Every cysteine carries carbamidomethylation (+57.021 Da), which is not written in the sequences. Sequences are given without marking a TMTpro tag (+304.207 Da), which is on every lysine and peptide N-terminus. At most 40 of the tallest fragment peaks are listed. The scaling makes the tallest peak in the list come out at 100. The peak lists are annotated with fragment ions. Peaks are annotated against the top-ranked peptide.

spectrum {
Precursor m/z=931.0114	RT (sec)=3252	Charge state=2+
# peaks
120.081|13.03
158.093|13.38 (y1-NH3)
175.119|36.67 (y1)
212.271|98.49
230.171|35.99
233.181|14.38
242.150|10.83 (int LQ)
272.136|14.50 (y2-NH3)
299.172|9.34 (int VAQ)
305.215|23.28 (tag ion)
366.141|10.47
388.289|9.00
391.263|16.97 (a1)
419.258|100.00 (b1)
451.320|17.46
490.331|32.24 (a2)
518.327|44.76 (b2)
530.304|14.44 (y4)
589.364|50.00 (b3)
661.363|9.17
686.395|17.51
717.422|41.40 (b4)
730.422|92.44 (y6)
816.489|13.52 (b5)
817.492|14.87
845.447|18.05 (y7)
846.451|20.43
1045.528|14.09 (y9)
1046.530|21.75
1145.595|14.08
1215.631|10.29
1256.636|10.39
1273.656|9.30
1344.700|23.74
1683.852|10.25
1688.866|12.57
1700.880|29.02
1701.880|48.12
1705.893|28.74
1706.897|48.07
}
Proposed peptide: NVAQVAEDTVLQNR (very strong, 99%)
Modifications: only the fixed ones; Theoretical neutral mass: 1860.0026 Da; Mass error: +3.0 ppm; Intensity explained: 51%; Bonds covered: 9 of 13; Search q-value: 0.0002; Protein match: Talin 2 (Tln2, D3ZA84); Neutral mass: 1860.008 Da; Stretches of unproven order: A6-E7, T9-V10, L11-N13

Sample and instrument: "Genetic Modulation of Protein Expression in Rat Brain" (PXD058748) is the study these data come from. The biological material was derived from Rattus norvegicus. Experimental condition: material: whole brain. For digestion, trypsin was used. Instrument and fragmentation method: Orbitrap Fusion, HCD.